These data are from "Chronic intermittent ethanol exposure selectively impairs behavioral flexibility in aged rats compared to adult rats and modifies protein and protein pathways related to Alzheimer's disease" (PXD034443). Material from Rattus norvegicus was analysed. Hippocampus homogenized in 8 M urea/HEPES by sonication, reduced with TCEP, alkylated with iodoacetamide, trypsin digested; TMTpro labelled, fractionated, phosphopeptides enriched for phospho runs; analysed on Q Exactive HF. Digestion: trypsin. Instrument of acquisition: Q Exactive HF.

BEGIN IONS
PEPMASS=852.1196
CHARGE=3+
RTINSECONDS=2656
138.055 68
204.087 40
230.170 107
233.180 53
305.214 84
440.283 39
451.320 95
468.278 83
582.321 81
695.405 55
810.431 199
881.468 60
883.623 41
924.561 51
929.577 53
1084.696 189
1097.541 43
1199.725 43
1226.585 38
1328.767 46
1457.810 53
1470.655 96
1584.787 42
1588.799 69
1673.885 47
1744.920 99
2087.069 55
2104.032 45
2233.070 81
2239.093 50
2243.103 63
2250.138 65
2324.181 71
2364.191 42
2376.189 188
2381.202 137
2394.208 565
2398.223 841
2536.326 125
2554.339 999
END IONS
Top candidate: (tmtpro)-YNLDASEEEDSNK(tmtpro)K(tmtpro)
P(correct): 0.99
Modified residues: a TMTpro tag on the N-terminus, a TMTpro tag on K13 and a TMTpro tag on K14 | Calculated monoisotopic mass: 2553.3380 Da | Intensity explained: 48% | Bond coverage: 11 of 13 | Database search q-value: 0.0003 | Observed mass: 2553.337 Da | Stretches of unproven order: S6-E7, S11-N12
Peaks accounted for: y1+ (451.320) | y2+ (883.623) | y4+ (1084.696) | y5+ (1199.725) | y6+ (1328.767) | y7+ (1457.810) | y9+ (1673.885) | y10+ (1744.920) | y13+ (2087.069) | b1+ (468.278) | b2+ (582.321) | b3+ (695.405) | b4+ (810.431) | b5+ (881.468) | b7+ (1097.541) | b8+ (1226.585) | b10+ (1470.655) | b13+ (2104.032) | a1+ (440.283) | p+ (2554.339) | tag ion (305.214)